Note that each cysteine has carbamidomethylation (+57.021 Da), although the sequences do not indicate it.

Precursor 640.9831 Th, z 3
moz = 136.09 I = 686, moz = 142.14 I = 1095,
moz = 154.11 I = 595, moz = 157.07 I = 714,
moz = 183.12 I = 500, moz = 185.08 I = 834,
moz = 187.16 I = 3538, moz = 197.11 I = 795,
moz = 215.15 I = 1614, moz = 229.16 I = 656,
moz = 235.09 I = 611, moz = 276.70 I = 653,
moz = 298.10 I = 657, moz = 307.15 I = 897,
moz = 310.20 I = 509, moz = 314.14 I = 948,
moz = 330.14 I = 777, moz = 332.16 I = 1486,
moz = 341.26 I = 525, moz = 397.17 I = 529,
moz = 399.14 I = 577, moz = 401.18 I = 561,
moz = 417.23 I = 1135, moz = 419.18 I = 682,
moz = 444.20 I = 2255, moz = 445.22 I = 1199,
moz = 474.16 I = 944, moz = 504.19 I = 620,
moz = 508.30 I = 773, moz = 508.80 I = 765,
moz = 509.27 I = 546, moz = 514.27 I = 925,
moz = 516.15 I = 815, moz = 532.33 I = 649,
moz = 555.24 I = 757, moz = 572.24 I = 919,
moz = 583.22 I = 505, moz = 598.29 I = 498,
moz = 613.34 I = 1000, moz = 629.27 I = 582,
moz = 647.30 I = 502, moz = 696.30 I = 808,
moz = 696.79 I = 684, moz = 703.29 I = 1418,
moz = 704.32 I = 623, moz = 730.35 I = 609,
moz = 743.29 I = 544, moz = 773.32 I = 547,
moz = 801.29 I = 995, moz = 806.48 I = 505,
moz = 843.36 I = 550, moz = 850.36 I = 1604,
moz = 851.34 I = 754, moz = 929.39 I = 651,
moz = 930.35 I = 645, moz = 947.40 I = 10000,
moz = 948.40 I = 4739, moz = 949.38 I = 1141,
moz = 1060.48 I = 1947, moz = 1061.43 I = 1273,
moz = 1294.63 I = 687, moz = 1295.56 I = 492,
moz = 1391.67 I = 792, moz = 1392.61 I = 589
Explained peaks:
y2 +CK 307.15
y2++ 154.11
y3 +H 444.20
y4 +Q 572.24
y5 +M 703.29
y6 +F 850.36
y7 +P 947.40
y7++ 474.16
y8 +L 1060.48
y10 +SF 1294.63
y11 +P 1391.67
y11++ 696.79
b2 +IT 215.15
b6++ 314.14
y4-NH3 555.24
y7-H2O 929.39
b2-H2O 197.11
b3-H2O 310.20
b13-H2O++ 730.35
a2 187.16
y5 M+1 704.32
y6 M+1 851.34
y7 M+1 948.40
y8 M+1 1061.43
y10 M+1 1295.56
y11 M+1 1392.61
Best match: ITLDSPSFLPFMQHCK
Est. probability: 0.99
Modified residues: only the fixed ones
Elemental formula: C87H133N21O24S2
Theoretical neutral mass: 1919.9274 Da
Intensity explained: 59%
Cleavages seen: 10 of 15
Protein match: oligopeptidase A (Tery_4649, Q10VV5)
Residues: 225-240
Species: Trichodesmium erythraeum
Order taken from the database: I1-T2, L3-S5, S7-F8, C15-K16

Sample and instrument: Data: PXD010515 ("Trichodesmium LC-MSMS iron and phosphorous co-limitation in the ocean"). Sample species: Trichodesmium erythraeum IMS101. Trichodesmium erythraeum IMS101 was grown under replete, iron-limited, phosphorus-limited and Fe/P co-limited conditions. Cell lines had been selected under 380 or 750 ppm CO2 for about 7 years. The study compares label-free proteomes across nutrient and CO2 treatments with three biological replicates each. Sample conditions: strain: IMS101. Proteins were proteolysed with trypsin. Measured on Orbitrap Fusion. Fragments were measured at unit resolution, so match them within 0.5 m/z.